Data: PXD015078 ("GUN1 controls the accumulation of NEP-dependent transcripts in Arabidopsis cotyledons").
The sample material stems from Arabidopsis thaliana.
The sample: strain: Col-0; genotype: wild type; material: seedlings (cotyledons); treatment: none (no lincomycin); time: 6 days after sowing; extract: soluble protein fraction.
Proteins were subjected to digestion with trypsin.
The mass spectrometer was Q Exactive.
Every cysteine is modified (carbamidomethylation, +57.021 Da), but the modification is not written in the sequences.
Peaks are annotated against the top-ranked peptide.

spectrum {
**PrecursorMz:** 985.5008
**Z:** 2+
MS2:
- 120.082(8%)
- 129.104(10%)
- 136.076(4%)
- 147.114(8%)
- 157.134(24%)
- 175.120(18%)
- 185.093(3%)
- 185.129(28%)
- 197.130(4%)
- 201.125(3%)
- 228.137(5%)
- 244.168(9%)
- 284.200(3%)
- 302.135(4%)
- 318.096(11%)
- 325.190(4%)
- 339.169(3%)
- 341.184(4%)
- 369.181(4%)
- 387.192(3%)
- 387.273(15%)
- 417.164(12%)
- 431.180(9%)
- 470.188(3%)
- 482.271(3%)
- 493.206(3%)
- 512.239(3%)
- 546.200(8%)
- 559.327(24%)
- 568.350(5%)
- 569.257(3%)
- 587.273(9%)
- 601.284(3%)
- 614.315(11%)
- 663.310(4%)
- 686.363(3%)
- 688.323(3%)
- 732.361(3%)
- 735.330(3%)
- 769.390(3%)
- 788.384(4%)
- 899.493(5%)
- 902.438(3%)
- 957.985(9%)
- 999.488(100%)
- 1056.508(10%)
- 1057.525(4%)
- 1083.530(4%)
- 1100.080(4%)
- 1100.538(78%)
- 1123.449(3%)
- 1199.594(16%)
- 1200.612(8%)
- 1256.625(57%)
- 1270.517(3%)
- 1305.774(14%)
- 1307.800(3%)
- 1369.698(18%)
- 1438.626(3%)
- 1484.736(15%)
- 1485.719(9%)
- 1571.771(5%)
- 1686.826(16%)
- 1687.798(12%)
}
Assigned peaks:
m/z 175.120: y1
m/z 387.273: y3
m/z 559.327: y5
m/z 788.384: y7
m/z 902.438: y8
m/z 999.488: y9
m/z 1100.538: y10
m/z 1199.594: y11
m/z 1256.625: y12
m/z 1369.698: y13
m/z 1484.736: y14
m/z 1571.771: y15
m/z 185.129: b2
m/z 284.200: b3
m/z 601.284: b6
m/z 157.134: a2
m/z 201.125: int. VT
m/z 302.135: int. VN[Deamidated]S
m/z 318.096: int. N[Deamidated]SD
m/z 417.164: int. VN[Deamidated]SD
m/z 431.180: int. N[Deamidated]SDL
Proposed peptide: AIVN[Deamidated]SDLGVTPNNDGDVIR, 99%
Mods: deamidation on N4
Monoisotopic mass: 1968.9752 Da
Precursor mass error: +6.0 ppm
Bond coverage: 14 of 18
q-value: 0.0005
Observed mass: 1968.987 Da